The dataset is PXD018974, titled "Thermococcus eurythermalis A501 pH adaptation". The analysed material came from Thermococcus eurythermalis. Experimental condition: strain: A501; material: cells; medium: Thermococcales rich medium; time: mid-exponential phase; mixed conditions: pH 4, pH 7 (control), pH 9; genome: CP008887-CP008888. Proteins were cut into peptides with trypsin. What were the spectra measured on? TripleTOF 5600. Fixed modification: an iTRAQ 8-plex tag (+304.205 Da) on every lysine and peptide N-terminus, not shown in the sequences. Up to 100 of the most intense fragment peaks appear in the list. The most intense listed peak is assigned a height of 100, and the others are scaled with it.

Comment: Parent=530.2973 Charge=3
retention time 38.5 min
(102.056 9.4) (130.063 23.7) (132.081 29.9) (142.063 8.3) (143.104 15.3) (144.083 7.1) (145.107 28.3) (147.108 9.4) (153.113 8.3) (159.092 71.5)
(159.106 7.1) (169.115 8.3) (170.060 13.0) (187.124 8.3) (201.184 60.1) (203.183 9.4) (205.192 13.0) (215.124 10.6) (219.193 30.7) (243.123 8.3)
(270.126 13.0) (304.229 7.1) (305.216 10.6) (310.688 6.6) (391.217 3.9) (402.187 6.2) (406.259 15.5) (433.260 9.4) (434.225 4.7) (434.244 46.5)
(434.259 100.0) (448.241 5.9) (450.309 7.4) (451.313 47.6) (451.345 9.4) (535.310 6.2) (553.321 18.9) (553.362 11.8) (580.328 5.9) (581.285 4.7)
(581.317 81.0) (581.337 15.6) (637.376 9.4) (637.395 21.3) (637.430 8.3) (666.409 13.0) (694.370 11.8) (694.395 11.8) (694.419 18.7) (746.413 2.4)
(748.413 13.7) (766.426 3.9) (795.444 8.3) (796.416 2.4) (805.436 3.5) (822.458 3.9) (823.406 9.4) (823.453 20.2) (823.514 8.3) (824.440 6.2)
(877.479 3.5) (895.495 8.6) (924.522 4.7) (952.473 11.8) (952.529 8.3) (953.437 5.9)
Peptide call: EFLEEWK (confident, 99%)
Modifications: only the fixed ones
Explained intensity: 48%
Protein: Thioredoxin reductase (TEU_02050, A0A097QRY1)
Location: 319-325
Organism: Thermococcus eurythermalis
Measured neutral mass: 1587.870 Da
Ion assignments: 451.313: y1; 637.395: y2; 766.426: y3; 895.495: y4; 448.241: y4^2; 434.259: b1; 581.317: b2; 694.419: b3; 823.453: b4; 952.473: b5; 310.688: y2-17^2; 748.413: y3-18; 877.479: y4-18; 805.436: b4-18; 406.259: a1; 553.321: a2; 666.409: a3; 795.444: a4; 102.056: immonium E; 159.092: immonium W; 305.216: tag ion